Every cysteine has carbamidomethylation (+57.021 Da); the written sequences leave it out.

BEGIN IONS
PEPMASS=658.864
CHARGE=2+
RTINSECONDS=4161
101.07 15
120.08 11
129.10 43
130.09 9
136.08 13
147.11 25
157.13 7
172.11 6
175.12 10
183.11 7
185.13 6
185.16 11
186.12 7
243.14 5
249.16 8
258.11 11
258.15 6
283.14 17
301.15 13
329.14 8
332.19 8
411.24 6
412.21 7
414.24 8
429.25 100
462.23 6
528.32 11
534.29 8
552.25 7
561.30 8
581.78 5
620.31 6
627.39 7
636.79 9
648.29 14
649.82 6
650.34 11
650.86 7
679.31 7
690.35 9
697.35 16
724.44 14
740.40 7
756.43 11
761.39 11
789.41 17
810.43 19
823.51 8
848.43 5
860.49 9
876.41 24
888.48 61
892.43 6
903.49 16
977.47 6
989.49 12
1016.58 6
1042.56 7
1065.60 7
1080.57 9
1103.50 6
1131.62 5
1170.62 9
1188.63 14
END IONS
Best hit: KGDLFEVVPGQK (prob. 0.99)
Modifications: none | Elemental formula: C60H97N15O18 | Monoisotopic mass: 1315.7136 Da | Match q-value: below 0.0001 | Neutral mass: 1315.713 Da | Order taken from the database: none
Labelled peaks: 101.07 -> imm. Q, 120.08 -> imm. F, 129.10 -> y1-H2O, 130.09 -> y1-NH3, 147.11 -> y1, 186.12 -> b2, 258.15 -> y2-NH3, 283.14 -> b3-H2O, 301.15 -> b3, 332.19 -> y3, 411.24 -> y4-H2O, 412.21 -> y4-NH3, 414.24 -> b4, 429.25 -> y4, 528.32 -> y5, 561.30 -> b5, 690.35 -> b6, 756.43 -> y7, 789.41 -> b7, 860.49 -> a8, 888.48 -> b8, 903.49 -> y8, 1016.58 -> y9, 1042.56 -> b10, 1170.62 -> b11, 1188.63 -> y11
Probably co-isolated: ASQKPVIVAGGGVLYSQATK, 3+, precursor 658.71. Ions: 534.29 -> y5, 697.35 -> y6, 724.44 -> b7, 810.43 -> y7, 823.51 -> b8, 1065.60 -> b12, 1080.57 -> y11

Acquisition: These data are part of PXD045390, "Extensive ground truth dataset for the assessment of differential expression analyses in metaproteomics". Protein digestion was performed with trypsin. Tandem mass spectra were obtained on Orbitrap Exploris 480 by means of HCD fragmentation.